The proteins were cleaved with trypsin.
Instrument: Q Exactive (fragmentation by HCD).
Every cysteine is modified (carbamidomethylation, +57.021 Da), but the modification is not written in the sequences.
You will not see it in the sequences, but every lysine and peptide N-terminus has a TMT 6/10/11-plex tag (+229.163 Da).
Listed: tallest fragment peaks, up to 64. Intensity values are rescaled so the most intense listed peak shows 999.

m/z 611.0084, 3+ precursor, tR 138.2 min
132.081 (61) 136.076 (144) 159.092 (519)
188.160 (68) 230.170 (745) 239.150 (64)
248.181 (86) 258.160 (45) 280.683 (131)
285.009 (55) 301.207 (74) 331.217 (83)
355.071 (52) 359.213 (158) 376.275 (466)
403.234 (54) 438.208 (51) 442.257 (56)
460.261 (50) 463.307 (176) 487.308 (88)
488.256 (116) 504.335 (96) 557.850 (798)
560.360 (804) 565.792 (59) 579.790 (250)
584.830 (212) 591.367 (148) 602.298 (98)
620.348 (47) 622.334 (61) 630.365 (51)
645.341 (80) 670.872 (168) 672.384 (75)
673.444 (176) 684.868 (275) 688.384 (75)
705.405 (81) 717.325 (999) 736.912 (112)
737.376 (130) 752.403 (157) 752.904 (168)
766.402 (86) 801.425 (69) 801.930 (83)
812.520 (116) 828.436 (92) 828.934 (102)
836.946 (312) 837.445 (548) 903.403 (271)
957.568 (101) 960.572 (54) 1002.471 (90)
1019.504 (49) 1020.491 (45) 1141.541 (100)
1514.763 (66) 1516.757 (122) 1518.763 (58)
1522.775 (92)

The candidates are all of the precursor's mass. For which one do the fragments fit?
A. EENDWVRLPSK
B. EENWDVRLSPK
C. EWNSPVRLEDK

The answer is A, EENDWVRLPSK. Series b and y, matched ions: 15 for A, 12 for B and 5 for C.

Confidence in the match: near certain
What each peak is: 376.275 y1 | 463.307 y2 | 560.360 y3 | 280.683 y3 2+ | 673.444 y4 | 557.850 y7 2+ | 672.384 y9 2+ | 736.912 y10 2+ | 359.213 b1 | 488.256 b2 | 602.298 b3 | 717.325 b4 | 903.403 b5 | 1002.471 b6 | 579.790 b7 2+ | 812.520 y5-NH3 | 1141.541 b7-NH3 | 331.217 a1 | 460.261 a2 | 442.257 internal-WVR | 159.092 imm W | 230.170 tag ion